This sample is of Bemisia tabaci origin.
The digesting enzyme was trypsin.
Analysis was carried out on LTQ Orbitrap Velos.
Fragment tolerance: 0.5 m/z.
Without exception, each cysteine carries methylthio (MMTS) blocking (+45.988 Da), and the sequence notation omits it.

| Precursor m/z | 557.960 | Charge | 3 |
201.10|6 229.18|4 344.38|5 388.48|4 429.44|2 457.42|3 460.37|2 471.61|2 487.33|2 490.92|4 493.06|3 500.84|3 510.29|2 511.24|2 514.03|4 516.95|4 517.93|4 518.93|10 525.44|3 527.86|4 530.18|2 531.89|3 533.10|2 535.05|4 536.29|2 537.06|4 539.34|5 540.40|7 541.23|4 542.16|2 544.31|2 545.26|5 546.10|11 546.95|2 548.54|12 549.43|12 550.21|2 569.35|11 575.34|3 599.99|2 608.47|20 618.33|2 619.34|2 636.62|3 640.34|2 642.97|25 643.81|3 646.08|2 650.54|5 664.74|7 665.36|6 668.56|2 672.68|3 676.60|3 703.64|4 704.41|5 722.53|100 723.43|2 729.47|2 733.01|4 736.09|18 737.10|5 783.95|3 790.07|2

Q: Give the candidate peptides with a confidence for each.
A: DIDLVMQQANVNRR (99%)

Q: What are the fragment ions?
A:
* 544.31 = y(4)
* 608.47 = y(10)^2+
* 722.53 = y(12)^2+
* 229.18 = b(2)
* 201.10 = a(2)

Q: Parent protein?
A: NAC-A/B domain-containing protein (BEMITA_LOCUS4338, A0A9P0F233), residues 181 to 194; number of other genes with the same peptide: 1.

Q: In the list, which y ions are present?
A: y4, y10 and y12.